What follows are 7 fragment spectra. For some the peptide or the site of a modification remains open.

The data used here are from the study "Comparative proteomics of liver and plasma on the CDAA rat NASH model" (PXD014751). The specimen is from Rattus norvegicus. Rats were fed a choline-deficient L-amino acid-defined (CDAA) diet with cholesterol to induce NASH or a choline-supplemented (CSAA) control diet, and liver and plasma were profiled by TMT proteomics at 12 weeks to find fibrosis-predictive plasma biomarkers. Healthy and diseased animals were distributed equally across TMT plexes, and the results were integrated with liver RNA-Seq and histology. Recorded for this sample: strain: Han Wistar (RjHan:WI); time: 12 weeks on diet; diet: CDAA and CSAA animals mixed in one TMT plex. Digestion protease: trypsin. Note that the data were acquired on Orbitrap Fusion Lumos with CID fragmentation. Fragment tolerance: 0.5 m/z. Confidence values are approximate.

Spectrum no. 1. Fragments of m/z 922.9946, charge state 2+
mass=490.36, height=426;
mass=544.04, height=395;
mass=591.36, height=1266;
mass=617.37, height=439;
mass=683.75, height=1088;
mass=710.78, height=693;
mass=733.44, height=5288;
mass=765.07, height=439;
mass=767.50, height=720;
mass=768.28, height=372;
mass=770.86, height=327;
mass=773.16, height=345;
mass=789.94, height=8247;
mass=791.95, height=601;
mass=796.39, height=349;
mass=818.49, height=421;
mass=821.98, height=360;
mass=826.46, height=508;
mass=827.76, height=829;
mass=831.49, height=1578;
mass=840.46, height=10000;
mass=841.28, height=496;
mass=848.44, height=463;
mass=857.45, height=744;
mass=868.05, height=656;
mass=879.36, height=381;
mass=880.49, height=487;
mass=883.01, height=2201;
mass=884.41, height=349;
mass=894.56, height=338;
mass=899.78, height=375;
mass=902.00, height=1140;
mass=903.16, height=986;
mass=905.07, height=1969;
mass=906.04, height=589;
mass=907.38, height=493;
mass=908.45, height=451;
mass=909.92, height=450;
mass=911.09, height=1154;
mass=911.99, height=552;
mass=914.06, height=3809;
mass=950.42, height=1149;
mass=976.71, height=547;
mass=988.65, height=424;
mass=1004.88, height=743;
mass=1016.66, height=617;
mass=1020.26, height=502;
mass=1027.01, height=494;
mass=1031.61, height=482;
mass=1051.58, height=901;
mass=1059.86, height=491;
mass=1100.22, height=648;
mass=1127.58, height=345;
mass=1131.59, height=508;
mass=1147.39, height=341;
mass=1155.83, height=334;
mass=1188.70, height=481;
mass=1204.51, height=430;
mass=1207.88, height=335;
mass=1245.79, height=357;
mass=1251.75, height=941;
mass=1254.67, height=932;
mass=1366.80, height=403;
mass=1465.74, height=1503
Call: [TMT6plex]-FLTPDFTSLDVLTF, probability 90%
Share of listed intensity explained: 17%; Cleavages seen: 7 of 13; Neutral mass: 1843.975 Da
Peak assignments:
490.36 b(2)
591.36 b(3)
914.06 parent-18(2+)
950.42 b(6)
1051.58 b(7)
1251.75 b(9)
1254.67 y(11)
1366.80 b(10)
1465.74 b(11)

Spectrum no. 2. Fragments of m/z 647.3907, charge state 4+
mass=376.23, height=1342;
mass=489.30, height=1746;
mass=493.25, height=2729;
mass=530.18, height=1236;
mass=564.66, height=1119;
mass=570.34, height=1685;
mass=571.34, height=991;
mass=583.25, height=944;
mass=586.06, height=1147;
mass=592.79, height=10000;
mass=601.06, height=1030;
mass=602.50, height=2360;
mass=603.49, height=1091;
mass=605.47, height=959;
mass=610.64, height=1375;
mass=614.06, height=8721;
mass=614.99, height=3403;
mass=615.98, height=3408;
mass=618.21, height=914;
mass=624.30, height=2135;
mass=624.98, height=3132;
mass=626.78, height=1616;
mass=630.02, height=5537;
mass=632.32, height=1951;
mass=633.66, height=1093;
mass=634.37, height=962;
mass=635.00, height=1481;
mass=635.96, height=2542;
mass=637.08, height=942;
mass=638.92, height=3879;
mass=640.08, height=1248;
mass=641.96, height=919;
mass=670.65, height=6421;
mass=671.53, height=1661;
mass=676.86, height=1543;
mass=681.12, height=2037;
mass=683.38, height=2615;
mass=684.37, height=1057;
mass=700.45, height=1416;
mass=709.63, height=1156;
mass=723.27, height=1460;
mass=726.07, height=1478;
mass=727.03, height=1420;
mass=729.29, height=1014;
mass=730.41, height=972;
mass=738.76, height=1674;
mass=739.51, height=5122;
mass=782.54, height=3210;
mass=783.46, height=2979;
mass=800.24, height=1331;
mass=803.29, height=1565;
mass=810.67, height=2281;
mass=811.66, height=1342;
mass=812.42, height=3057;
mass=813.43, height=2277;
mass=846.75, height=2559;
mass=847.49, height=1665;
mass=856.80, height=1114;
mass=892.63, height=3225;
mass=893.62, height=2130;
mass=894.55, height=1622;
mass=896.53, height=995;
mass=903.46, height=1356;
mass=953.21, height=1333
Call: [TMT6plex]-INLIVLSQHLGK[TMT6plex]PPEVTNR, probability 99%
Share of listed intensity explained: 35%; Cleavages seen: 11 of 18; Neutral mass: 2585.534 Da
Peak assignments:
489.30 y(4)
570.34 b(3)
592.79 b(12)(3+)
614.06 y(9)(2+)
618.21 y(5)
624.30 b(9)(2+)
670.65 y(10)(2+)
681.12 b(10)(2+)
683.38 b(4)
684.37 b(4) 13C
709.63 b(11)(2+)
782.54 b(5)
803.29 y(12)(2+)
812.42 y(7)
846.75 y(13)(2+)

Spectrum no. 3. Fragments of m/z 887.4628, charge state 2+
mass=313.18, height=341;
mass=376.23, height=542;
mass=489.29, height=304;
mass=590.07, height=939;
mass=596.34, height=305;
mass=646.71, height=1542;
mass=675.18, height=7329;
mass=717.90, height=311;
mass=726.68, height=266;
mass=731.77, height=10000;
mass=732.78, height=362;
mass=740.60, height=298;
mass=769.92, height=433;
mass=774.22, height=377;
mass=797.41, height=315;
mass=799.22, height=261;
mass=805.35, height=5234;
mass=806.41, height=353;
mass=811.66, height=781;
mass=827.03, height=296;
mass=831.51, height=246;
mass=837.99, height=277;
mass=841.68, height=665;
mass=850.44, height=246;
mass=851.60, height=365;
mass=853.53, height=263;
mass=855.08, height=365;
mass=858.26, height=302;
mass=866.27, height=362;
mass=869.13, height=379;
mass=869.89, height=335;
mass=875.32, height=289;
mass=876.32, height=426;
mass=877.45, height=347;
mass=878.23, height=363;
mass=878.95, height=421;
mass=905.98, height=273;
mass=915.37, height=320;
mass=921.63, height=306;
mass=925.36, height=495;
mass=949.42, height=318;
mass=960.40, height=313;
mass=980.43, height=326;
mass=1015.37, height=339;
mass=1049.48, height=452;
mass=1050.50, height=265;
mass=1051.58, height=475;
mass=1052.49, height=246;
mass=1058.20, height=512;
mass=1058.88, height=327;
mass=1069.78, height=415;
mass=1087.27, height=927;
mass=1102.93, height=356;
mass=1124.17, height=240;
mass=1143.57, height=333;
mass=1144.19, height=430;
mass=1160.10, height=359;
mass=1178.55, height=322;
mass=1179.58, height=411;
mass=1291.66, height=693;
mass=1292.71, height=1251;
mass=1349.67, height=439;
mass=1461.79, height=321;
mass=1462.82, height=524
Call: [TMT6plex]-ELQSYAQEIGIFF, probability 80%
Neutral mass: 1772.911 Da
Peak assignments:
313.18 y(2)
596.34 y(5)
850.44 b(5)
853.53 y(7)
921.63 b(6)
1049.48 b(7)
1050.50 b(7) 13C
1087.27 y(9)
1178.55 b(8)
1291.66 b(9)
1461.79 b(11)

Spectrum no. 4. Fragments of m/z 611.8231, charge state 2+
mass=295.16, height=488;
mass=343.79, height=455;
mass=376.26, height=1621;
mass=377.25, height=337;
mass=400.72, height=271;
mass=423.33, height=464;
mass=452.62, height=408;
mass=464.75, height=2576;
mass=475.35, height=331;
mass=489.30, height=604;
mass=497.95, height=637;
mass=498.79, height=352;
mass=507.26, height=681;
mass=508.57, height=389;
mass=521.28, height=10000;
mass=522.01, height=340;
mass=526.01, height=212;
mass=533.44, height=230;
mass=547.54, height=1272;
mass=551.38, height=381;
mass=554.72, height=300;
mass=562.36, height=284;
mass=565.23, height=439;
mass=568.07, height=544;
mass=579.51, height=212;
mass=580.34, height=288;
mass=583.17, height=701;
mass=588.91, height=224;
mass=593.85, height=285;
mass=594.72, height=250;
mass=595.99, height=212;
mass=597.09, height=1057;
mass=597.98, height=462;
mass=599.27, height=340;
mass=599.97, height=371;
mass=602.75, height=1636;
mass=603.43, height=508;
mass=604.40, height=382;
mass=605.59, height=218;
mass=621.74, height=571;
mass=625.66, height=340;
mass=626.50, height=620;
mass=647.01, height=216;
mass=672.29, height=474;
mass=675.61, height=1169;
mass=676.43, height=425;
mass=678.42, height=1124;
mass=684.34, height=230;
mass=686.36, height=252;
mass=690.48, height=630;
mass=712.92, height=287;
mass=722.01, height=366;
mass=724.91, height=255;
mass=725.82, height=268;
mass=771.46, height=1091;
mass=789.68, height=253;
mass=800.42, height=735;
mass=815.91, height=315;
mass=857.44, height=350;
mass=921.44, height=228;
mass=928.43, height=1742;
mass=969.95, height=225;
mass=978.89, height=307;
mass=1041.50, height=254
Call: [TMT6plex]-QQWQQLY, probability 45%
Neutral mass: 1221.632 Da
Peak assignments:
295.16 y(2)
423.33 y(3)
551.38 y(4)
602.75 parent-18(2+)
672.29 b(3)
800.42 b(4)
928.43 b(5)
1041.50 b(6)

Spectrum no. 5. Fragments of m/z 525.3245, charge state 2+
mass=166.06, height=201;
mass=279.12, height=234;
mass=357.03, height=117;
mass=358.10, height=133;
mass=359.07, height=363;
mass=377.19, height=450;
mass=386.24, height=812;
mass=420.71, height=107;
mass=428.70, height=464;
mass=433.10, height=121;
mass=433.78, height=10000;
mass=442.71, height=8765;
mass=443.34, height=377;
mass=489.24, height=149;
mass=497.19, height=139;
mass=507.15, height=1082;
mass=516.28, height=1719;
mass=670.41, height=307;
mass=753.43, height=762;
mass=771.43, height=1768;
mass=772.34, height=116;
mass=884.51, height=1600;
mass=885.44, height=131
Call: [TMT6plex]-VIVETLF, probability 98%
Share of listed intensity explained: 23%; Cleavages seen: 3 of 6; Neutral mass: 1048.634 Da
Peak assignments:
166.06 y(1)
279.12 y(2)
516.28 parent-18(2+)
670.41 b(4)
753.43 b(5)-18
771.43 b(5)
772.34 b(5) 13C
884.51 b(6)
885.44 b(6) 13C

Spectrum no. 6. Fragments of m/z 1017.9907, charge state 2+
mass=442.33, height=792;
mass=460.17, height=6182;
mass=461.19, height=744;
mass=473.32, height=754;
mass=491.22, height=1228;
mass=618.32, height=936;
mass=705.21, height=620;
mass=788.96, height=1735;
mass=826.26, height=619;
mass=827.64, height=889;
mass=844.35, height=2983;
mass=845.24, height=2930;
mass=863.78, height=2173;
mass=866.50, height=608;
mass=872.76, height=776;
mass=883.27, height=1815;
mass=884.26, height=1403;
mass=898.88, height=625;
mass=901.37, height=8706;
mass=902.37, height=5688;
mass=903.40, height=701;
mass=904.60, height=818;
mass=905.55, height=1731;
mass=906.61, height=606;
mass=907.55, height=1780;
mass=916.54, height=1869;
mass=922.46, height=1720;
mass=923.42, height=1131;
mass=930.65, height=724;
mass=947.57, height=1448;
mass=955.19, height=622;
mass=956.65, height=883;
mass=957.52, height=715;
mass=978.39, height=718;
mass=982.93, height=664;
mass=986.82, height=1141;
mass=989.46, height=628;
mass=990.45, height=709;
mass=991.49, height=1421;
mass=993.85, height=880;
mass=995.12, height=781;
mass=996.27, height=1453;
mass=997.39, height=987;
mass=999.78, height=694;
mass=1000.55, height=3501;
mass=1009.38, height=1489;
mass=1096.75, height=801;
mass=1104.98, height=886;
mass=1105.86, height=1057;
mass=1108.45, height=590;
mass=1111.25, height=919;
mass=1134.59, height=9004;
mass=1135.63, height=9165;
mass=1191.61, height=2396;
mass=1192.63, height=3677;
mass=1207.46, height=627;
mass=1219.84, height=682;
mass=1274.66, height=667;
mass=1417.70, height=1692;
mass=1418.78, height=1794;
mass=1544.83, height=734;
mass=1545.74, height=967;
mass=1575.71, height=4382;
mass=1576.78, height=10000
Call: [TMT6plex]-NFPSSC[Carbamidomethyl]VLGPEGTPASW, probability 90%
Share of listed intensity explained: 42%; Cleavages seen: 6 of 16; Neutral mass: 2033.967 Da
Peak assignments:
460.17 y(4)
461.19 y(4) 13C
473.32 b(2)-18
491.22 b(2)
618.32 y(6)
826.26 y(8)-18
844.35 y(8)
901.37 y(9)
902.37 y(9) 13C
922.46 b(6)
923.42 b(6) 13C
1134.59 b(8)
1191.61 b(9)
1417.70 b(11)
1418.78 b(11) 13C
1544.83 y(15)
1575.71 b(13)

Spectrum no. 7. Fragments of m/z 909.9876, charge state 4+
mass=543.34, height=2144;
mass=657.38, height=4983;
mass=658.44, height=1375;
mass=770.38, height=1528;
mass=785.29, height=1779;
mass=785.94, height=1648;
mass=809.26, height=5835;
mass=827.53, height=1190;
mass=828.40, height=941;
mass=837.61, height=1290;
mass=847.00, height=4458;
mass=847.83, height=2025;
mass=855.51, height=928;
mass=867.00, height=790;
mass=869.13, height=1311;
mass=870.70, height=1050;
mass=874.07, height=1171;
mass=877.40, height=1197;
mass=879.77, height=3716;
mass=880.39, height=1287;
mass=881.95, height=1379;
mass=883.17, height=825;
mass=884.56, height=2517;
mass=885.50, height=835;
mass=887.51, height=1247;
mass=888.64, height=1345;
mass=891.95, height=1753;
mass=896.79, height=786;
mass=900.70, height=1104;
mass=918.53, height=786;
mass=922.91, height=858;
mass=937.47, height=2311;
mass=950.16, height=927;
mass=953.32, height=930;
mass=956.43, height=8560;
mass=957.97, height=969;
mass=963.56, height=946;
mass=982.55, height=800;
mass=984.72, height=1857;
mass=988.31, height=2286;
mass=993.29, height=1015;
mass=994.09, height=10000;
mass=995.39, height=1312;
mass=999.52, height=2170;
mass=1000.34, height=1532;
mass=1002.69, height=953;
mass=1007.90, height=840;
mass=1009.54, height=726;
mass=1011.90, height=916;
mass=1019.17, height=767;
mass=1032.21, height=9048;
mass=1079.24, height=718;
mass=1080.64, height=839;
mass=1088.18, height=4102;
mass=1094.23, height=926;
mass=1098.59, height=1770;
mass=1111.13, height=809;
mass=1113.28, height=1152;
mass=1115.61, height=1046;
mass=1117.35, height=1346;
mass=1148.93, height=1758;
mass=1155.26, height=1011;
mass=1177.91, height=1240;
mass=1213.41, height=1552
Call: [TMT6plex]-QAHTMDPQLRLLLEVSYEAIVDGGINPASLR picked at isotope +1, probability 80%
Neutral mass: 3635.921 Da (M+1 peak)
Peak assignments:
543.34 y(5)
657.38 y(6)
658.44 y(6) 13C
770.38 y(7) or a(5)
809.26 b(19)(3+)
827.53 y(8)
847.00 b(20)(3+)
879.77 b(21)(3+)
884.56 y(9)
885.50 y(9) 13C
956.43 b(24)(3+)
988.31 b(15)(2+)
994.09 b(25)(3+)
999.52 y(10)
1000.34 y(10) 13C
1088.18 b(28)(3+)
1098.59 y(11)
1113.28 b(17)(2+)
1177.91 b(18)(2+)
1213.41 b(19)(2+)